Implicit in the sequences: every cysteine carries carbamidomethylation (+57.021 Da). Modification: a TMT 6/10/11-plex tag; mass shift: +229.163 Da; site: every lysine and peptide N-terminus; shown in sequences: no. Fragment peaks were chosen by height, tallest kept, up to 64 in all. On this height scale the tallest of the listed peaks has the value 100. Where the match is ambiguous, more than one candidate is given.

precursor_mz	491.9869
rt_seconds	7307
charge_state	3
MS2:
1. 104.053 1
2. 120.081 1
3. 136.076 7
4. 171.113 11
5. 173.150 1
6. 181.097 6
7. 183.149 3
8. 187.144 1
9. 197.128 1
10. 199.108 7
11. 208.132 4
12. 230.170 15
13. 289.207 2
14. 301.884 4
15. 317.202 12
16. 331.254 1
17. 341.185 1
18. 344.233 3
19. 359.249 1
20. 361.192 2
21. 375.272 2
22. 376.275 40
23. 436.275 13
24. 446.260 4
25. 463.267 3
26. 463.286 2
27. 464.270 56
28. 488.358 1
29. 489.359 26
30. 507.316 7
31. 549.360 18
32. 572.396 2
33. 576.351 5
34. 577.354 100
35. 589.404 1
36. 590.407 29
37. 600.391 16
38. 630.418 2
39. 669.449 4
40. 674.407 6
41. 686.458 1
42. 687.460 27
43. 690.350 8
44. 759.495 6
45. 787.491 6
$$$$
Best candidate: SFLPLPTIK - confident, 99%
Molecular formula: C66[13C]8H122N12[15N]2O16
Matched intensity: 84%
Bonds covered: 8 of 8
Protein: Basement membrane-specific heparan sulfate proteoglycan core protein (Hspg2, Q05793)
Species: Mus musculus
Order not fixed by the main ion series: none
Fragment annotation:
* 120.081 = immonium F
* 171.113 = PT-CO internal
* 181.097 = PT-H2O internal
* 199.108 = PT internal
* 230.170 = tag ion
* 289.207 = a1
* 317.202 = b1
* 344.233 = y4²⁺
* 359.249 = y1-NH3
* 376.275 = y1
* 436.275 = a2
* 446.260 = b2-H2O
* 464.270 = b2
* 489.359 = y2
* 549.360 = a3
* 572.396 = y3-H2O
* 577.354 = b3
* 590.407 = y3
* 669.449 = y4-H2O
* 674.407 = b4
* 687.460 = y4
* 759.495 = a5
* 787.491 = b5

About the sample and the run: The sample comes from Mus musculus. The sample: material: heart; mixed conditions: sexes and strains or genotypes in one TMT set; fraction: 3. The digestion used trypsin. Peptides were fragmented with HCD and the spectra were recorded on Q Exactive HF.